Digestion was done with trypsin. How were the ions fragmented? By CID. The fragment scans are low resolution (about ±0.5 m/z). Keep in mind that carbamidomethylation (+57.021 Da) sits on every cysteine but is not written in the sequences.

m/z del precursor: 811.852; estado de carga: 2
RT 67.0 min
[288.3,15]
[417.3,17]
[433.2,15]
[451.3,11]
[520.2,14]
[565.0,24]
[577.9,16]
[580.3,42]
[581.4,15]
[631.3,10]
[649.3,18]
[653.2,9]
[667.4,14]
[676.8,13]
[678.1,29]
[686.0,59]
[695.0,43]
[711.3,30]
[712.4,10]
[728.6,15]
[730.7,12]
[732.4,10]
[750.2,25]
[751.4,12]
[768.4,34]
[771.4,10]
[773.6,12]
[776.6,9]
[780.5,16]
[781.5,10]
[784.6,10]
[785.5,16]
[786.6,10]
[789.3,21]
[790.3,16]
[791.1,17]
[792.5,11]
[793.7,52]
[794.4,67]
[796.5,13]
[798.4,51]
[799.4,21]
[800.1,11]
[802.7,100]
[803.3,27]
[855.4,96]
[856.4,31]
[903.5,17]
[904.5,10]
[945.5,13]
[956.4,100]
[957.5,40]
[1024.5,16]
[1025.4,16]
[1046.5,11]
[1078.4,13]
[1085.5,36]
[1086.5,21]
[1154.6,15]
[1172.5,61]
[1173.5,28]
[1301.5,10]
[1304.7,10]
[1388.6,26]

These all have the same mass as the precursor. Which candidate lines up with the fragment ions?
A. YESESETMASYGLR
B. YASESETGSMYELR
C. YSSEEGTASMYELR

Candidate B: YASESETGSMYELR. The counts of b and y ions that match are 3 for A, 16 for B and 7 for C.

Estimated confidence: firm, 99%
Ions assigned: 288.3 (y2), 417.3 (y3), 580.3 (y4), 711.3 (y5), 798.4 (y6), 855.4 (y7), 956.4 (y8), 1085.5 (y9), 1172.5 (y10), 1301.5 (y11), 1388.6 (y12), 695.0 (y12^2), 451.3 (b4), 667.4 (b6), 768.4 (b7), 433.2 (b4-18), 520.2 (b5-18), 649.3 (b6-18), 750.2 (b7-18), 802.7 (precursor-18^2), 581.4 (y4 13C), 712.4 (y5 13C), 751.4 (b7-18 13C), 799.4 (y6 13C), 856.4 (y7 13C), 957.5 (y8 13C), 1086.5 (y9 13C), 1173.5 (y10 13C)